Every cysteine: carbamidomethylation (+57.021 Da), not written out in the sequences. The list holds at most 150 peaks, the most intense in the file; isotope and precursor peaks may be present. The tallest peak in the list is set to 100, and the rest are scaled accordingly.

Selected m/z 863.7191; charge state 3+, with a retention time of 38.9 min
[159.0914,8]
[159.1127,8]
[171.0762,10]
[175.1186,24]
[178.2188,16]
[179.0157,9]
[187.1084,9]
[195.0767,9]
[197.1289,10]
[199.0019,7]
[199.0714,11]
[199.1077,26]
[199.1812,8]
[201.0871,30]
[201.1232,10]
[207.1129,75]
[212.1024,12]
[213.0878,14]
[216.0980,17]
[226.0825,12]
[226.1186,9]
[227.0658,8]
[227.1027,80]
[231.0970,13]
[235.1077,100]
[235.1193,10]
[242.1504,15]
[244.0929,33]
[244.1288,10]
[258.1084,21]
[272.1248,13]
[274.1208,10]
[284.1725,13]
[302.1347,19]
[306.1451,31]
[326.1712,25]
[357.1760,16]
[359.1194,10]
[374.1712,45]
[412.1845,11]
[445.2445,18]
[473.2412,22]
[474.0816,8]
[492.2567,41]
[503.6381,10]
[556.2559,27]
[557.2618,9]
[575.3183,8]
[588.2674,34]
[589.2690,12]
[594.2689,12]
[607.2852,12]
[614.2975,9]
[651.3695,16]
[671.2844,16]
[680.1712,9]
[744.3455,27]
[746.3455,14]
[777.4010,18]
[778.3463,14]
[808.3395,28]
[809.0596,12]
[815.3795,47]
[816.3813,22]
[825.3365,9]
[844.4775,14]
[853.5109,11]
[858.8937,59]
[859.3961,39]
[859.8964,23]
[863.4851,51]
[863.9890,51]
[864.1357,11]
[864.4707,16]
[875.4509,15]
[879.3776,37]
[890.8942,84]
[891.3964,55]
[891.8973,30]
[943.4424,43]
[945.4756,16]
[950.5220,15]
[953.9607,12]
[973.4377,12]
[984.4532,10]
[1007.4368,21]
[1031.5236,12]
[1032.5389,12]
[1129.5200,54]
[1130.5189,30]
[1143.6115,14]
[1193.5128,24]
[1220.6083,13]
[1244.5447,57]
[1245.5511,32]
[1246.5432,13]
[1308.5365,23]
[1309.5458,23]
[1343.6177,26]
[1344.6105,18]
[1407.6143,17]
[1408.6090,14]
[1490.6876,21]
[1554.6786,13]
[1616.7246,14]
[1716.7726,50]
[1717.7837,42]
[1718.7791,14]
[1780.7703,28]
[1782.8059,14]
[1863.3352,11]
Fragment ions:
175.1186	y(1) +R
556.2559	y(4) +FSM(ox)
671.2844	y(5) +D
808.3395	y(6) +H
879.3776	y(7) +A
1007.4368	y(8) +Q
1193.5128	y(9) +W
1308.5365	y(10) +D
1407.6143	y(11) +V
1554.6786	y(12) +F
1780.7703	y(14) +PE
890.8942	y(14)++
235.1077	b(2) +YA
306.1451	b(3) +A
492.2567	y(4)-CH4SO
607.2852	y(5)-CH4SO
744.3455	y(6)-CH4SO
815.3795	y(7)-CH4SO
943.4424	y(8)-CH4SO
1129.5200	y(9)-CH4SO
1244.5447	y(10)-CH4SO
1343.6177	y(11)-CH4SO
1490.6876	y(12)-CH4SO
1716.7726	y(14)-CH4SO
858.8937	y(14)-CH4SO++
207.1129	a(2)
272.1248	internal AAE
302.1347	internal AET
326.1712	internal VPE
374.1712	internal PEF
473.2412	internal VPEF
588.2674	internal PEFVD
159.0914	imm. W
557.2618	y(4) isotope
589.2690	internal PEFVD isotope
816.3813	y(7)-CH4SO isotope
859.3961	y(14)-CH4SO++ isotope
859.8964	y(14)-CH4SO++ 2nd isotope
891.3964	y(14)++ isotope
891.8973	y(14)++ 2nd isotope
1130.5189	y(9)-CH4SO isotope
1245.5511	y(10)-CH4SO isotope
1309.5458	y(10) isotope
1344.6105	y(11)-CH4SO isotope
1408.6090	y(11) isotope
1717.7837	y(14)-CH4SO isotope
1718.7791	y(14)-CH4SO 2nd isotope
Candidate: YAAETSSVPEFVDWQAHDFSM(ox)R (very strong, 99%)
Molecular formula: C115H161N29O38S | Monoisotopic mass: 2588.1278 Da | Precursor error: +3.0 ppm | Source protein: Nicotinamide phosphoribosyltransferase (Fjoh_0745, A5FLZ1) | Protein's organism: Flavobacterium johnsoniae | Measured neutral mass: 2588.135 Da | Order taken from the database: Y1-A2, E4-V8, P9-E10, F19-M21

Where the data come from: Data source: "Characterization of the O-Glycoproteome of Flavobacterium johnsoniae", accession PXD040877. The sample under study is from Flavobacterium johnsoniae UW101. Sample conditions: strain: UW101; extract: SDS-PAGE gel bands, trypsin digest. Proteins were proteolysed with trypsin. Instrument for these spectra: Orbitrap Fusion Lumos.